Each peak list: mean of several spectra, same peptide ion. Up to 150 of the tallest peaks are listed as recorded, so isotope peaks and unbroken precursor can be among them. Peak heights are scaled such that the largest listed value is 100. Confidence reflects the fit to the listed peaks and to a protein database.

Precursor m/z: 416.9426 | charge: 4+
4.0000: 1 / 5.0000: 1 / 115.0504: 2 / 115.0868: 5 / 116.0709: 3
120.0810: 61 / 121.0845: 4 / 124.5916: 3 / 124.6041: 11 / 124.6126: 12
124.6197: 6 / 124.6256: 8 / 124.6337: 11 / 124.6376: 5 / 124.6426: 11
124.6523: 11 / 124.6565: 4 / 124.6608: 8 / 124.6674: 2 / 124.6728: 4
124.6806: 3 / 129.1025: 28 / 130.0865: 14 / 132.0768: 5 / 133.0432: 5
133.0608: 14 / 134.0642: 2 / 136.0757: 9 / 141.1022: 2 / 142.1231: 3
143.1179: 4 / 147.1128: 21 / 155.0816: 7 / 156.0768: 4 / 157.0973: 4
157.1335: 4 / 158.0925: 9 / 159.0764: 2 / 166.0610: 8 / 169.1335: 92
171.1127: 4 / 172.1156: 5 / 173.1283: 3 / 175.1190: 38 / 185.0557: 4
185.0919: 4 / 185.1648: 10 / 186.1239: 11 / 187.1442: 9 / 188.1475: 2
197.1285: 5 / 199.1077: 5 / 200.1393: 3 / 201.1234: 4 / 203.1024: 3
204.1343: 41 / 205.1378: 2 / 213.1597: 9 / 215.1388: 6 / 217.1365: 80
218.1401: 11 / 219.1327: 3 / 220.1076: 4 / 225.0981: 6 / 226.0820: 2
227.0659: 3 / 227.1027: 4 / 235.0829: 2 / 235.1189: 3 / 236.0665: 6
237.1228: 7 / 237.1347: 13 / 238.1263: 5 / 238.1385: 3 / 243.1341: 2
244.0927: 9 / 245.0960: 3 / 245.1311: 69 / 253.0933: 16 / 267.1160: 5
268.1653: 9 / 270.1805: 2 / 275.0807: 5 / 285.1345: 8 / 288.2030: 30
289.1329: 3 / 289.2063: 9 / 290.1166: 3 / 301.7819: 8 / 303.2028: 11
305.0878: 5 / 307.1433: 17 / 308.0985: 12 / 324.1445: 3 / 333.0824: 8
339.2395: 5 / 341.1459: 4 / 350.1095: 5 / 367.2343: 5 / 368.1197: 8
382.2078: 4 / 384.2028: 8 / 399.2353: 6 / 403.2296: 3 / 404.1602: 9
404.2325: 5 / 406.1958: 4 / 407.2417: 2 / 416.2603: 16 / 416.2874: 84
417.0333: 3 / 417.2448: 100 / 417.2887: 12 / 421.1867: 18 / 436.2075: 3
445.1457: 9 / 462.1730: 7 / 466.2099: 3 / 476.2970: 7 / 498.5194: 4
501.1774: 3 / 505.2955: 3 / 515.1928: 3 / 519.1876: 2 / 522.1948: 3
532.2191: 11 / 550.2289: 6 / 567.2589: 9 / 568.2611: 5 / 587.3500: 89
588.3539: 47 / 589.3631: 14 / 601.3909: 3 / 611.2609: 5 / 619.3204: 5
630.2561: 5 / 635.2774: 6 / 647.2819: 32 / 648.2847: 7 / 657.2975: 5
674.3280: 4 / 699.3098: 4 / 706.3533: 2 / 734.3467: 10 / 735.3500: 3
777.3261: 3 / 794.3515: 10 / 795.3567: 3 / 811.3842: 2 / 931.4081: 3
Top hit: DDHPGLVHFPENC[+57.0215]K - high, 99%
Modifications: carbamidomethylation on C13
Chemical formula: C72H105N21O23S
Theoretical neutral mass: 1663.7413 Da
Explained intensity: 19%
Backbone bonds with an ion: 10 of 13
Residues whose order the peaks leave open: D1-H3, P4-G5
Peak assignments:
ion	m/z
y1	147.1128
y2	307.1433
y3	421.1867
y4	550.2289
y5	647.2819
y5²⁺	324.1445
y6	794.3515
y7	931.4081
y7²⁺	466.2099
b3	368.1197
b5	522.1948
b6	635.2774
b7	734.3467
b8²⁺	436.2075
y1-H2O	129.1025
y1-NH3	130.0865
y2-H2O	289.1329
y2-NH3	290.1166
y3-NH3	404.1602
y4-H2O	532.2191
y5-NH3	630.2561
y6-NH3	777.3261
b3-H2O	350.1095
a7	706.3533
imm(F)	120.0810
imm(C(cam))	133.0432
imm(F) iso1	121.0845
y5 iso1	648.2847
b7 iso1	735.3500
y6 iso1	795.3567

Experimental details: Organism: Escherichia coli. For these spectra the fragmentation method was HCD.